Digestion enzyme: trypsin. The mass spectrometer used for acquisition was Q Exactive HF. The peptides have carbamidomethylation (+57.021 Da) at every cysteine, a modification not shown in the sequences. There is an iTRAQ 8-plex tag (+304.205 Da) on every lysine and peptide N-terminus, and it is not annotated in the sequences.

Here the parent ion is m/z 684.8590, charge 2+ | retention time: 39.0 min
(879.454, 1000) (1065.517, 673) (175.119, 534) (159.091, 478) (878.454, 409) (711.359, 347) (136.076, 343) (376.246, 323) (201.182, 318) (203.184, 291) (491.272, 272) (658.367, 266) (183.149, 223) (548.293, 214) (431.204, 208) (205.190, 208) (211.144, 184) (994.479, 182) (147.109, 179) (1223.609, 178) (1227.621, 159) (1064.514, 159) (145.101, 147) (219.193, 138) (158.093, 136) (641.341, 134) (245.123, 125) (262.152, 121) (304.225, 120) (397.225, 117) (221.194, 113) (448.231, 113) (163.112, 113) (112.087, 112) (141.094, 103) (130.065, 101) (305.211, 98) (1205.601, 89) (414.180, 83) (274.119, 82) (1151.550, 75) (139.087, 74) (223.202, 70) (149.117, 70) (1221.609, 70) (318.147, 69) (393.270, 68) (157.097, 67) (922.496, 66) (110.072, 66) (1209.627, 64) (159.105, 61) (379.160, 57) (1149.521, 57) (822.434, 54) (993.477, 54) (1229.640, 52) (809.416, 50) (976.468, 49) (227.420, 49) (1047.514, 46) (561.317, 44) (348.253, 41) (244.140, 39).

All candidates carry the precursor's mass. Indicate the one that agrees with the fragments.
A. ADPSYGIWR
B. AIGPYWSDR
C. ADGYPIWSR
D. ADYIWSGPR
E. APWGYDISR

Chosen: C (ADGYPIWSR). Matched b and y ions: 5 for A, 3 for B, 11 for C, 5 for D and 6 for E.

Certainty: confident
Fragment annotation: imm(R-NH3) = 112.09 | imm(Y) = 136.08 | y1-NH3 = 158.09 | imm(W) = 159.09 | y1 = 175.12 | PI-CO internal = 183.15 | PI internal = 211.14 | y2-H2O = 244.14 | y2-NH3 = 245.12 | y2 = 262.15 | WS internal = 274.12 | cleaved tag = 305.21 | GYP internal = 318.15 | a1 = 348.25 | b1 = 376.25 | PIW internal = 397.23 | y3-NH3 = 431.20 | y3 = 448.23 | b2 = 491.27 | b3 = 548.29 | y4 = 561.32 | y5-NH3 = 641.34 | y5 = 658.37 | b4 = 711.36 | y7 = 878.45 | y8-NH3 = 976.47 | y8 = 993.48